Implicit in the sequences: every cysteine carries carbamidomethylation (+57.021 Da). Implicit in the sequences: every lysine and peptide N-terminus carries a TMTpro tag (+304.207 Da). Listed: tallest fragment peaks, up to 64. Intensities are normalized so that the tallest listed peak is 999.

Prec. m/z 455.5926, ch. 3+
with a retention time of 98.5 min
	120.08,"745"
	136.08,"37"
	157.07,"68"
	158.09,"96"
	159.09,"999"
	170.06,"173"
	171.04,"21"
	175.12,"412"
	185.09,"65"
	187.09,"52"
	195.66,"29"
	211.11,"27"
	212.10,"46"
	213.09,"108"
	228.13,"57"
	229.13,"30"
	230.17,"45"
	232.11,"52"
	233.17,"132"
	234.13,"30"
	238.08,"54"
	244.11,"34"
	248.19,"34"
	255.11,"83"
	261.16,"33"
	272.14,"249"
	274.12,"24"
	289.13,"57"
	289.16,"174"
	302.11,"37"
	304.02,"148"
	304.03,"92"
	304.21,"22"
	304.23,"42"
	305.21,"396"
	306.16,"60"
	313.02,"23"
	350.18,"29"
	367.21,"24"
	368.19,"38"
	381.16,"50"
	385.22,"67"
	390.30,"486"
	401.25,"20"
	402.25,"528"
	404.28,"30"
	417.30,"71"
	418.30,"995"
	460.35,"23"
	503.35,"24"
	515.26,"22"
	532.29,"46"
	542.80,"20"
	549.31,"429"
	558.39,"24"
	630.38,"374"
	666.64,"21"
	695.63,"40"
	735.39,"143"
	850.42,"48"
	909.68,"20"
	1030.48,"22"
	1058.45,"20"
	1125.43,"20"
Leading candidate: IPDWFLNR (confident, 99%)
Modifications: only the fixed ones
Molecular formula: C59[13C]7H98N14[15N]2O15
Calculated mass: 1363.7573 Da
Precursor error: -1.0 ppm
Observed mass: 1363.756 Da
Order not fixed by the main ion series: none
Explained peaks:
- y1+, 175.12
- y2+, 289.16
- y3+, 402.25
- y4+, 549.31
- y5+, 735.39
- y6+, 850.42
- b1+, 418.30
- b3+, 630.38
- y1-NH3+, 158.09
- y2-NH3+, 272.14
- y3-NH3+, 385.22
- y4-NH3+, 532.29
- a1+, 390.30
- internal-PD-CO, 185.09
- internal-PD, 213.09
- internal-LN, 228.13
- internal-FL-CO, 233.17
- internal-FL, 261.16
- internal-DW-CO, 274.12
- internal-DW, 302.11
- immonium F, 120.08
- immonium W, 159.09
- intact tag, 305.21

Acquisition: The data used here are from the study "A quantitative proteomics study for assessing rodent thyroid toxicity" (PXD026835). The sample is from Rattus norvegicus. Experimental condition: strain: Wistar (RjHan:WI), male; material: liver; fraction: 1. Enzyme: trypsin. Instrument: Q Exactive HF, HCD.